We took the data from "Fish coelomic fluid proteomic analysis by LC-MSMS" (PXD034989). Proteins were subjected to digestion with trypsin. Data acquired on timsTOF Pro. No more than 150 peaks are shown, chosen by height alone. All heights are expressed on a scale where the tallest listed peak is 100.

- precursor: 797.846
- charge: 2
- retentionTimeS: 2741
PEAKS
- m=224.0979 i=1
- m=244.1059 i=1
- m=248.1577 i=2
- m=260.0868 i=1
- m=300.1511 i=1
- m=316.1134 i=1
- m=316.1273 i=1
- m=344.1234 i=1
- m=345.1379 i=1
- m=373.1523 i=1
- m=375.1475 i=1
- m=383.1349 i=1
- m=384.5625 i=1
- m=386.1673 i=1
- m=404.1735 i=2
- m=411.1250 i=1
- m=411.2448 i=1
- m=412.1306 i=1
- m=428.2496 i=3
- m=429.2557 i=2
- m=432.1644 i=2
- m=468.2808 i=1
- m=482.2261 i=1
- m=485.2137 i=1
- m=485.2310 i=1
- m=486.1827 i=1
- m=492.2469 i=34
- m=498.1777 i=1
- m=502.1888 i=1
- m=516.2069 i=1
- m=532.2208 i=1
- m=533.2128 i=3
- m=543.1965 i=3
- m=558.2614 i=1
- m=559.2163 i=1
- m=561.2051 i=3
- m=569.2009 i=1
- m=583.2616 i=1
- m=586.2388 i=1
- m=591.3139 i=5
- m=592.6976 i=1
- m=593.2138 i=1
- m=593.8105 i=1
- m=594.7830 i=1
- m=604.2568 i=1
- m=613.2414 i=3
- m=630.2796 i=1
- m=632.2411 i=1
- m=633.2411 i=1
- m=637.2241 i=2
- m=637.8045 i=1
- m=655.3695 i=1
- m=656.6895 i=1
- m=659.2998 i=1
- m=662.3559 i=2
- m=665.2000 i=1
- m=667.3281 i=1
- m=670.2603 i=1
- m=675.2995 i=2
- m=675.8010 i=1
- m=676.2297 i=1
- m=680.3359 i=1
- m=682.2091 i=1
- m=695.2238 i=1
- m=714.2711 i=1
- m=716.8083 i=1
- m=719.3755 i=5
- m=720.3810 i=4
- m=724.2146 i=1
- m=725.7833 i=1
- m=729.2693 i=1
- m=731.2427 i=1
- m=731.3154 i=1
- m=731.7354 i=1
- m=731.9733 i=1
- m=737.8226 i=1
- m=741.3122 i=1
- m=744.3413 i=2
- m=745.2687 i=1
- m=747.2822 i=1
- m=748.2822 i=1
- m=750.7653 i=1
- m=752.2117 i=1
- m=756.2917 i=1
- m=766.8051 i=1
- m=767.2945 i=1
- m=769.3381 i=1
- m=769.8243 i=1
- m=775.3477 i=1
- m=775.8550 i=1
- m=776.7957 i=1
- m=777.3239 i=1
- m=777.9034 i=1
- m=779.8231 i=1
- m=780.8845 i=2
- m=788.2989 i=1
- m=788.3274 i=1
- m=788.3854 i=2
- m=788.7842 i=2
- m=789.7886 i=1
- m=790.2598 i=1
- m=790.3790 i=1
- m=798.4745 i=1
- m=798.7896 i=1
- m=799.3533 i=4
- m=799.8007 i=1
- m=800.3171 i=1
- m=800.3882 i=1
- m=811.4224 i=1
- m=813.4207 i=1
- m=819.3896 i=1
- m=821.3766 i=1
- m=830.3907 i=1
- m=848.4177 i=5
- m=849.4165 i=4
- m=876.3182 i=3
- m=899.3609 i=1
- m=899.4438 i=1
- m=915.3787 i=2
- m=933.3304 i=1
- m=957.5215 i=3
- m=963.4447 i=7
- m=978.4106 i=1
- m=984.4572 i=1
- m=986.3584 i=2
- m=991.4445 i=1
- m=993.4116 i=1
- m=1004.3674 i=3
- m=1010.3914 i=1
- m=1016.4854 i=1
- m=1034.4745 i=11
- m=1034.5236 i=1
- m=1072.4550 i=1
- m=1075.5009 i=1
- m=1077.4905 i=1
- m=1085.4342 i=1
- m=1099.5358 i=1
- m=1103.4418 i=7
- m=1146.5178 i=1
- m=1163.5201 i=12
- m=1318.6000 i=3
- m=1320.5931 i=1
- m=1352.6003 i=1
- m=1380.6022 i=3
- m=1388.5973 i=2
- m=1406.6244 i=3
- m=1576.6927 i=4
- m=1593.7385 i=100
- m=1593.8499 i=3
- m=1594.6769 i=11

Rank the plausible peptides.
GMGWEADEGAVPM[Oxidation]TK - 99%

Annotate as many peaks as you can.
248.1577	y2
492.2469	y4
591.3139	y5
662.3559	y6
719.3755	y7
848.4177	y8
963.4447	y9
482.2261	y9 2+
1034.4745	y10
1163.5201	y11
675.2995	y12 2+
1406.6244	y13
769.3381	y14 2+
432.1644	b4
561.2051	b5
632.2411	b6
747.2822	b7
876.3182	b8
933.3304	b9
1004.3674	b10
1103.4418	b11
428.2496	y4-CH4SO
830.3907	y8-H2O
899.4438	y9-CH4SO
1016.4854	y10-H2O
1388.5973	y13-H2O
543.1965	b5-H2O
729.2693	b7-H2O
986.3584	b10-H2O
1085.4342	b11-H2O
404.1735	a4
533.2128	a5
604.2568	a6
1594.6769	parent
244.1059	GW internal
316.1134	EAD internal
316.1273	WE internal
373.1523	GWE internal
375.1475	MGW internal
502.1888	WEAD internal
633.2411	b6 13C
675.8010	y12 2+ 13C
720.3810	y7 13C
748.2822	b7 13C
849.4165	y8 13C

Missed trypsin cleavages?
There are none.

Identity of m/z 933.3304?
The peak at m/z 933.3304 is b9: the first 9 residues (GMGWEADEG), charge 1+.

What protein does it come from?
Ig-like domain-containing protein (A0A8C2F9K4, Cyprinus carpio), residues 42 to 56 (shared; other genes: 2).